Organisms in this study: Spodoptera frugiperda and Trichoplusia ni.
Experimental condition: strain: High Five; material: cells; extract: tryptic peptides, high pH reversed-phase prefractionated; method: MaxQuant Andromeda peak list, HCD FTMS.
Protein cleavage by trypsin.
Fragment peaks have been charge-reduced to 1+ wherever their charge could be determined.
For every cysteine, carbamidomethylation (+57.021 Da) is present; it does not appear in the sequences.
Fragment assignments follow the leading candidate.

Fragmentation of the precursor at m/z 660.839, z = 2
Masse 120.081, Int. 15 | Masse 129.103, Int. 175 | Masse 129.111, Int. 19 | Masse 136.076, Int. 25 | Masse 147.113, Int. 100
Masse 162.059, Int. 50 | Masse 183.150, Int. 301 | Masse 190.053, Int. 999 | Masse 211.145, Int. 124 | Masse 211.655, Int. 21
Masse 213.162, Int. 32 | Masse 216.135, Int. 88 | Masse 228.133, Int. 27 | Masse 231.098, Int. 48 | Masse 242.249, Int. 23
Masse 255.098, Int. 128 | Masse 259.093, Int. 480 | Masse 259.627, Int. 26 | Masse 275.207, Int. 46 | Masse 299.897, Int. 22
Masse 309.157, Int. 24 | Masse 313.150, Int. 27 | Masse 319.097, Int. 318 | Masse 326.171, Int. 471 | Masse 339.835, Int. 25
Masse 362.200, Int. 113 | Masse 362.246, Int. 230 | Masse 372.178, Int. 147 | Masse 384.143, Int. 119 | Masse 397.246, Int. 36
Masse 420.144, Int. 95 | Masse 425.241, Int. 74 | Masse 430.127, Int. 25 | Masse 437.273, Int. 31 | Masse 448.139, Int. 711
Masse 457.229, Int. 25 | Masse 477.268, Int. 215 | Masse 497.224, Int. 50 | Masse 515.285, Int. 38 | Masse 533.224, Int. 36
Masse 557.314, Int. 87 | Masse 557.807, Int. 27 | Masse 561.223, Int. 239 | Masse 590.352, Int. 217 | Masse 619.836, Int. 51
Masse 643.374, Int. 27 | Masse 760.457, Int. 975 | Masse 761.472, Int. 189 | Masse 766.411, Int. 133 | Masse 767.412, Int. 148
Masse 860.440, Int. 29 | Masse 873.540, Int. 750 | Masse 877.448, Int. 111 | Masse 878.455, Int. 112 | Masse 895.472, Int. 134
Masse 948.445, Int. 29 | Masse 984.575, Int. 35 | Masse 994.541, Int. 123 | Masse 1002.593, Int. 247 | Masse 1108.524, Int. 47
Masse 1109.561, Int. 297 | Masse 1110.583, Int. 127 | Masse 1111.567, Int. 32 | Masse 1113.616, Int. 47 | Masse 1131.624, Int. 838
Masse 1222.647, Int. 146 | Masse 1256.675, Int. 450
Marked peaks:
- 147.11: y1 +K
- 275.21: y2 +K
- 477.27: y4 +DS
- 590.35: y5 +L
- 760.46: y7 +VA
- 873.54: y8 +I
- 437.27: y8²⁺
- 1002.59: y9 +E
- 1131.62: y10 +E
- 190.05: b1 +(ac)-M(ox)
- 319.10: b2 +E
- 448.14: b3 +E
- 561.22: b4 +I
- 129.10: y1-H2O
- 643.37: y6-H2O
- 984.58: y9-H2O
- 1113.62: y10-H2O
- 557.31: y10-H2O²⁺
- 557.81: y10-NH3²⁺
- 255.10: b2-CH4SO
- 384.14: b3-CH4SO
- 430.13: b3-H2O
- 497.22: b4-CH4SO
- 162.06: a1
- 420.14: a3
- 533.22: a4
- 213.16: internal-IV
- 216.14: internal-SK
- 231.10: internal-EE-CO
- 259.09: internal-EE
- 372.18: internal-EEI
Best candidate: (ac)-M(ox)EEIVALDSKK 99%
Mods: acetylation on the N-terminus and oxidation on M1
Chemical formula: C56H97N13O21S
Share of listed intensity explained: 66%